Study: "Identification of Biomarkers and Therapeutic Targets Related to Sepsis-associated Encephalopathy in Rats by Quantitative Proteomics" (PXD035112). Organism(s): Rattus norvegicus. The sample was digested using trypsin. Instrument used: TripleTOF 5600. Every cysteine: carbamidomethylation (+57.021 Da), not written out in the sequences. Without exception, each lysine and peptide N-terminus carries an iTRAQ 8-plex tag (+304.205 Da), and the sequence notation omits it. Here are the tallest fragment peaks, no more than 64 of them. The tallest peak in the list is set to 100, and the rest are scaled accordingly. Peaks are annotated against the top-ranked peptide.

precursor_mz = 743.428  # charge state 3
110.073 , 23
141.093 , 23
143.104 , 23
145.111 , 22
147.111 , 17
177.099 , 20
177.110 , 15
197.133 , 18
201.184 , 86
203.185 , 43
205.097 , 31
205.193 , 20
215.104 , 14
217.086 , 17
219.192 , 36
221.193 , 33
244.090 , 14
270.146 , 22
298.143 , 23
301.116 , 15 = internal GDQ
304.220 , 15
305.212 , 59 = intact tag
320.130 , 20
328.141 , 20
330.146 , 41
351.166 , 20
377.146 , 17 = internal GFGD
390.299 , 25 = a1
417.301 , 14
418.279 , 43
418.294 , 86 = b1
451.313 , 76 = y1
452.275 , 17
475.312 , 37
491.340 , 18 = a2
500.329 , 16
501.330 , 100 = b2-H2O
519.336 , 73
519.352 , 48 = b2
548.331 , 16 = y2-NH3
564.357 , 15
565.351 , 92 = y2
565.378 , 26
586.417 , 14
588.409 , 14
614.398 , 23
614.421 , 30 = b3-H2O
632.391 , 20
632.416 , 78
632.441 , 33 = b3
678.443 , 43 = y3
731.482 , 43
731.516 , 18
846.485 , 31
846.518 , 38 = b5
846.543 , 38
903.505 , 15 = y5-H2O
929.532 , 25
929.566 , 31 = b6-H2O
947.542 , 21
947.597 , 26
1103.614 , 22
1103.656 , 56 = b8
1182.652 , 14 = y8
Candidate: LTIVDTVGFGDQINK
Confidence: secure
Calculated monoisotopic mass: 2227.2674 Da; Matched intensity: 40%; Source protein: Septin-11 (Septin11, B3GNI6); Taxon: Rattus norvegicus; Order not fixed by the main ion series: V4-D5, T6-V7, F9-Q12